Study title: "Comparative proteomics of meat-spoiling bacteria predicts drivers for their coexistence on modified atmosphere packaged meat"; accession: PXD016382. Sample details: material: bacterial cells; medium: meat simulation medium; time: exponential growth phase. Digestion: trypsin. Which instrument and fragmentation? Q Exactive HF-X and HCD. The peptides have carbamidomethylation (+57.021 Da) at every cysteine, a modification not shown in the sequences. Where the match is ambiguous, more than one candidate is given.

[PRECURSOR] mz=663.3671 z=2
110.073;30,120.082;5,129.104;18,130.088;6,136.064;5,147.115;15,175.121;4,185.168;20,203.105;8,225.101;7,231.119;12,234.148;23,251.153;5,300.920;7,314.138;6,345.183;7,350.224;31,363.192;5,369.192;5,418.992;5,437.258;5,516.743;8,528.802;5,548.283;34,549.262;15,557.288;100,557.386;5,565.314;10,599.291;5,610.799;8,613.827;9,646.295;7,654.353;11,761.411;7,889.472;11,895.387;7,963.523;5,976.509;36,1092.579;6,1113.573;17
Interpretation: VIHSQVIGEESK
Probability correct: 99%
Calculated mass: 1324.6987 Da | Precursor mass error: +15.8 ppm | Bonds covered: 9 of 11 | Source protein: Porphobilinogen deaminase (hemC, A0A1D2LKC4) | Location: 271-282 | Organism: Brochothrix thermosphacta | Measured neutral mass: 1324.720 Da | Order taken from the database: V6-I7, G8-E9
Fragment matches:
Imm-H	110.073
y1-H2O	129.104
y1-NH3	130.088
y1	147.115
a2	185.168
internal-HS	225.101
y2	234.148
internal-IH	251.153
y3-H2O	345.183
b3	350.224
y3	363.192
b4	437.258
b5-NH3	548.283
y5	549.262
y10++	557.288
b5	565.314
y11++	613.827
p-H2O++	654.353
y7	761.411
y8	889.472
b9	963.523
y9	976.509
b10	1092.579
y10	1113.573